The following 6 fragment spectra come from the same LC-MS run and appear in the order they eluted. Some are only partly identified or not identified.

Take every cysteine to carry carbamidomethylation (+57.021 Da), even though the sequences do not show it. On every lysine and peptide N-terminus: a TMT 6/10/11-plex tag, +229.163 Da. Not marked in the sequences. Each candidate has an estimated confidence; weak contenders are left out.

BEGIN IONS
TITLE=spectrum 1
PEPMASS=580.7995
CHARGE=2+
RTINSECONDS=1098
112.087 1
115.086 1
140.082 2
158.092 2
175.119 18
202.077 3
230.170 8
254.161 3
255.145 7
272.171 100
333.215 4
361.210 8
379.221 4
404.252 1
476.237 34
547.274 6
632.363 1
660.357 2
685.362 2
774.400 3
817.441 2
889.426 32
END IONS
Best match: MN(+0.98)AINDPR (confidence 99%)
Formula: C45[13C]4H82N13[15N]O16S
Error: -1.2 ppm
Cleavages seen: 7 of 7
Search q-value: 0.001
Interpreted peaks: 112.087 immonium R-NH3 | 158.092 y1-NH3+ | 175.119 y1+ | 230.170 tag ion | 254.161 y2-H2O+ | 255.145 y2-NH3+ | 272.171 y2+ | 333.215 a1+ | 361.210 b1+ | 476.237 b2+ | 547.274 b3+ | 632.363 a4+ | 660.357 b4+ | 685.362 y6+ | 774.400 b5+ | 889.426 b6+

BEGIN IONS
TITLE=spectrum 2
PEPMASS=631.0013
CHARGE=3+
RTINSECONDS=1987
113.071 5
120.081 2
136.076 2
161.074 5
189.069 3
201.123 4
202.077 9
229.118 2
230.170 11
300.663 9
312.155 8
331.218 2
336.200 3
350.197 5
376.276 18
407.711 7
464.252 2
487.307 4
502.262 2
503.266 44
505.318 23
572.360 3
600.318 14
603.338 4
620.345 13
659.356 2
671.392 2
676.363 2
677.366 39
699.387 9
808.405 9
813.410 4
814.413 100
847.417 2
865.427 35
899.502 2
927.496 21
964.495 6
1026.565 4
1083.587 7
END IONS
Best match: TGDPVDIVGMGDEK (confidence 99%)
Formula: C75[13C]8H137N17[15N]2O28S
Error: +0.6 ppm
Cleavages seen: 12 of 13
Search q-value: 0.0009
Interpreted peaks: 161.074 internal GM-CO | 189.069 internal GM | 201.123 internal DI-CO | 229.118 internal DI | 230.170 tag ion | 312.155 internal DPV | 331.218 b1+ | 376.276 y1+ | 487.307 y2-H2O+ | 503.266 b3+ | 505.318 y2+ | 600.318 b4+ | 620.345 y3+ | 659.356 y4-H2O+ | 671.392 a5+ | 677.366 y4+ | 699.387 b5+ | 808.405 y5+ | 814.413 b6+ | 847.417 y6-H2O+ | 865.427 y6+ | 899.502 a7+ | 927.496 b7+ | 964.495 y7+ | 1026.565 b8+ | 1083.587 b9+

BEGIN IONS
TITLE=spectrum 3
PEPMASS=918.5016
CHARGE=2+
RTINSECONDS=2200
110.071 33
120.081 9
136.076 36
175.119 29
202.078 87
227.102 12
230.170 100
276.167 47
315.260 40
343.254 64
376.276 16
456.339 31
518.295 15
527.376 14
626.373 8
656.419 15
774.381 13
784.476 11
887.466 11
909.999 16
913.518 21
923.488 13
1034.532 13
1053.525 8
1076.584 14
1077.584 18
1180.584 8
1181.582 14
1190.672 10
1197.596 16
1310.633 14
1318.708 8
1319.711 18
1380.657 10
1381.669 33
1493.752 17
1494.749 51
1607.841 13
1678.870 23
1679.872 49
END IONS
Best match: IIAEQEYLELE(+14.02)SR (confidence 35%)
Interpreted peaks: 136.076 immonium Y | 175.119 y1+ | 230.170 tag ion | 315.260 a1+ | 343.254 b1+ | 456.339 b2+ | 518.295 y4+ | 527.376 b3+ | 656.419 b4+ | 784.476 b5+ | 913.518 b6+ | 923.488 y7+ | 1076.584 b7+ | 1077.584 b7+ 13C | 1180.584 y9+ | 1318.708 b9+ | 1380.657 y11+ | 1493.752 y12+

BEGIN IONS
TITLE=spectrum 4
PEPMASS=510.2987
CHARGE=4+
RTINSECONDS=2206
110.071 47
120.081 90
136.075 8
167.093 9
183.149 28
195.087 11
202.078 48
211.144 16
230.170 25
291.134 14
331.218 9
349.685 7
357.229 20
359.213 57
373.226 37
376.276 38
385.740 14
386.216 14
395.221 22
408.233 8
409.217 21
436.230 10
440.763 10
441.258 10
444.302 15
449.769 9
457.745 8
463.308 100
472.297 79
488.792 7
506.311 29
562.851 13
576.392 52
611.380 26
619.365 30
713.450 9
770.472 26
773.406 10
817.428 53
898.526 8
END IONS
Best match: EIFT(-18.01)DPILQGHISK (confidence 65%) or EIFTD(-18.01)PILQGHISK (confidence 25%)
Interpreted peaks for the leading candidate: 110.071 immonium H | 120.081 immonium F | 167.093 internal GH-CO | 183.149 internal PI-CO | 195.087 internal GH | 211.144 internal PI | 230.170 tag ion | 331.218 a1+ | 357.229 y4++ | 359.213 b1+ | 376.276 y1+ | 385.740 y5++ | 436.230 internal LQGH | 440.763 y6-H2O++ | 441.258 y6-NH3++ | 444.302 a2+ | 449.769 y6++ | 463.308 y2+ | 472.297 b2+ | 506.311 y7++ | 562.851 y8++ | 576.392 y3+ | 611.380 y9++ | 619.365 b3+ | 713.450 y4+ | 770.472 y5+ | 817.428 b5+ | 898.526 y6+

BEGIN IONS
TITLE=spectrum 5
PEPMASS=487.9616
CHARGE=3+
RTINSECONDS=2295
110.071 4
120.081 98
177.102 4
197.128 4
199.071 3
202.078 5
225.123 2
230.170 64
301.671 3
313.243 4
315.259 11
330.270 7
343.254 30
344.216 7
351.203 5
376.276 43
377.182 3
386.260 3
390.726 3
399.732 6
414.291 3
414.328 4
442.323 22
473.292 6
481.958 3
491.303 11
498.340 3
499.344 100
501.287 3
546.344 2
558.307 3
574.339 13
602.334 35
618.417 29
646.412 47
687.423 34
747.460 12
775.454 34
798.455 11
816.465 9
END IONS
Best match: LVGFELT(-18.01)DK (confidence 85%)
Formula: C63[13C]8H114N12[15N]2O18
Error: -1.0 ppm
Cleavages seen: 8 of 8
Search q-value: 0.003
Interpreted peaks: 120.081 immonium F | 197.128 internal LT(-18.01) | 199.071 internal T(-18.01)D | 230.170 tag ion | 315.259 a1+ | 343.254 b1+ | 344.216 y4++ | 376.276 y1+ | 399.732 y5-H2O++ | 414.328 a2+ | 442.323 b2+ | 473.292 y2-H2O+ | 481.958 p-H2O+++ | 491.303 y2+ | 499.344 b3+ | 574.339 y3+ | 618.417 a4+ | 646.412 b4+ | 687.423 y4+ | 747.460 a5+ | 775.454 b5+ | 798.455 y5-H2O+ | 816.465 y5+

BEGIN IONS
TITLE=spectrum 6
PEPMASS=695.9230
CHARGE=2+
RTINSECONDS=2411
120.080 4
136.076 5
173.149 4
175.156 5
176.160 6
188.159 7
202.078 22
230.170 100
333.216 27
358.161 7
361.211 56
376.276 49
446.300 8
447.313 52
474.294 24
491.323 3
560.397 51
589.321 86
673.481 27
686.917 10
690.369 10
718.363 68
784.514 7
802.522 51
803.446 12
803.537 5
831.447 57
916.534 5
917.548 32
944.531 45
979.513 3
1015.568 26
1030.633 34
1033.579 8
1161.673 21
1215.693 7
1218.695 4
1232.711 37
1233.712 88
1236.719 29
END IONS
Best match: MIPTERGK at M+1 (confidence 30%)
Interpreted peaks: 230.170 tag ion | 333.216 a1+ | 361.211 b1+ | 376.276 y1+ | 446.300 a2+ | 474.294 b2+ | 686.917 p-NH3++ | 916.534 y6+

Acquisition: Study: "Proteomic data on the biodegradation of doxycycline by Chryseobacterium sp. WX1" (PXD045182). The sample was prepared from Chryseobacterium sp. P567. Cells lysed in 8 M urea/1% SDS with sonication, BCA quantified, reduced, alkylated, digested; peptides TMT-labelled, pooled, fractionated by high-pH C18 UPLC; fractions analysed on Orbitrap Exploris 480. Sample conditions: strain: WX1; material: cells; time: 24 h; medium: doxycycline degradation medium. The digesting enzyme was trypsin. Instrument and fragmentation method: Orbitrap Exploris 480, HCD.